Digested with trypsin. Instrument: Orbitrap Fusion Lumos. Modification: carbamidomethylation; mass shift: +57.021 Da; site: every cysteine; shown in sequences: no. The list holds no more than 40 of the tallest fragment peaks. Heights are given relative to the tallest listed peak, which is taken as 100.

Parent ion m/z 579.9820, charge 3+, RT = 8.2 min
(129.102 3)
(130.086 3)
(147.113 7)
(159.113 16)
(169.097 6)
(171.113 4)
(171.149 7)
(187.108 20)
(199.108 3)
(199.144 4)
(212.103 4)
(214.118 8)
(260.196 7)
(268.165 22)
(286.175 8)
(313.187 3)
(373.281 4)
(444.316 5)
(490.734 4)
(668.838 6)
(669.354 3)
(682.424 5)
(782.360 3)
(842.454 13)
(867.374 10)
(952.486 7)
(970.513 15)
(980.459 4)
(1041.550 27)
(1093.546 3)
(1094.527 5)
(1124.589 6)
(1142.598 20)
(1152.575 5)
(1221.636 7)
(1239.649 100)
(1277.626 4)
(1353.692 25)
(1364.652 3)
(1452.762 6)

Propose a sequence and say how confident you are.
* VSVVNPTAQCTHALLK	99%

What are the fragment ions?
147.11 -> y1 | 260.20 -> y2 | 373.28 -> y3 | 444.32 -> y4 | 682.42 -> y6 | 842.45 -> y7 | 970.51 -> y8 | 1041.55 -> y9 | 1142.60 -> y10 | 1239.65 -> y11 | 1353.69 -> y12 | 1452.76 -> y13 | 187.11 -> b2 | 286.18 -> b3 | 129.10 -> y1-18 | 130.09 -> y1-17 | 1124.59 -> y10-18 | 1221.64 -> y11-18 | 668.84 -> y12-17^2 | 169.10 -> b2-18 | 268.17 -> b3-18 | 159.11 -> a2 | 171.11 -> internal-PT-28 | 171.15 -> internal-VV-28 | 199.11 -> internal-PT | 199.14 -> internal-VV | 212.10 -> internal-NP | 214.12 -> internal-VN | 313.19 -> internal-VVN

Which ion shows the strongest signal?
Peak at m/z 1239.649, assigned y11: the last 11 residues (PTAQCTHALLK), charge 1+.

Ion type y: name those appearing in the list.
y1, y2, y3, y4, y6, y7, y8, y9, y10, y11, y12 and y13.

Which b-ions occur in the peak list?
b2 and b3.

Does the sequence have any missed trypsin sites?
Zero missed sites.